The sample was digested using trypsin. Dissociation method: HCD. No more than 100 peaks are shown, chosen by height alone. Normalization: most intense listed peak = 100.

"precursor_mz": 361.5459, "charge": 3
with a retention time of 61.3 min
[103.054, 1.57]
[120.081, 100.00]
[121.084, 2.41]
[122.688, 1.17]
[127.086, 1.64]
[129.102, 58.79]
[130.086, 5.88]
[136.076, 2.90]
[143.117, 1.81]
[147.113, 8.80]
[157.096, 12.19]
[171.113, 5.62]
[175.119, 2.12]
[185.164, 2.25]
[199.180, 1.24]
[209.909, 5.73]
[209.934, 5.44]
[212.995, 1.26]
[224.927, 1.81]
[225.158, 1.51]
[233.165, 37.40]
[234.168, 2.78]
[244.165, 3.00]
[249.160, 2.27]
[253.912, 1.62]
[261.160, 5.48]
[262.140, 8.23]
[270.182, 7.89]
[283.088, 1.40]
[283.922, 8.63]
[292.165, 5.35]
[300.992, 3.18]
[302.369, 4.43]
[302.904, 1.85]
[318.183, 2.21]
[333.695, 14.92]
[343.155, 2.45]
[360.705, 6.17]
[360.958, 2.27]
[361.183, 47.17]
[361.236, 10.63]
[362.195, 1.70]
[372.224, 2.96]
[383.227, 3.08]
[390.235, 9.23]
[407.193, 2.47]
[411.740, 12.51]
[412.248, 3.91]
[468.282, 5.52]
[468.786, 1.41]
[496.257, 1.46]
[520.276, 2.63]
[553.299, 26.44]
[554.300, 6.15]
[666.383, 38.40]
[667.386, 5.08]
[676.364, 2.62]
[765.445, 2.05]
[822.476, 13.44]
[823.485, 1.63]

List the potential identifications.
* FIGVLYKDK 99%

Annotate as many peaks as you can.
- 147.113: y1+
- 262.140: y2+
- 390.235: y3+
- 553.299: y4+
- 666.383: y5+
- 333.695: y5++
- 765.445: y6+
- 383.227: y6++
- 822.476: y7+
- 411.740: y7++
- 468.282: y8++
- 261.160: b2+
- 318.183: b3+
- 129.102: y1-H2O+
- 130.086: y1-NH3+
- 372.224: y3-H2O+
- 233.165: a2+
- 143.117: int IG-CO
- 157.096: int GV
- 171.113: int IG
- 270.182: int IGV
- 292.165: int YK
- 407.193: int YKD
- 520.276: int LYKD
- 120.081: imm F
- 136.076: imm Y
- 121.084: imm F 13C
- 234.168: a2+ 13C
- 468.786: y8++ 13C
- 554.300: y4+ 13C
- 667.386: y5+ 13C
- 823.485: y7+ 13C

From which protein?
LIM domain kinase 1 (LIMK1, P53667), residues 399 to 407; the same sequence is also encoded elsewhere (other genes: 1).